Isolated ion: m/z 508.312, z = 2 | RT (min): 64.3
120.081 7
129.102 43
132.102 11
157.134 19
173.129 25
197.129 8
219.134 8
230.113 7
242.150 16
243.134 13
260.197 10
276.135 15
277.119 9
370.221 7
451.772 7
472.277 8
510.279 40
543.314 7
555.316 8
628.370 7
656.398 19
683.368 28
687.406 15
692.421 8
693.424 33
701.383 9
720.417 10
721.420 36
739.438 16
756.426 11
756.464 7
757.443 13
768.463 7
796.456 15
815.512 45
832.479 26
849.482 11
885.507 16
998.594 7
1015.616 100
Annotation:
y1: 132.102
y6: 687.406
y8++: 451.772
b6: 628.370
b7: 756.464
y2-H2O: 242.150
y2-NH3: 243.134
y8-NH3: 885.507
b7-NH3: 739.438
b7-NH3++: 370.221
a2: 173.129
p: 1015.616
Sequence: LSKGELKQL
Estimated confidence: strong, 90%
Modifications: none | Formula: C45H82N12O14 | Cleavages seen: 5 of 8 | Order taken from the database: S2-K3, G4-L6

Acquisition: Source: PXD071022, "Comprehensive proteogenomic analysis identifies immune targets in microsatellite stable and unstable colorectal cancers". Organism of origin: Homo sapiens. Sample details: material: primary tumor tissue (colon); clinical group: colorectal adenocarcinoma; extract: HLA class I peptides (W6/32 immunoprecipitation). The peptides were measured without protease digestion. Measurements were performed with Orbitrap Ascend as the instrument.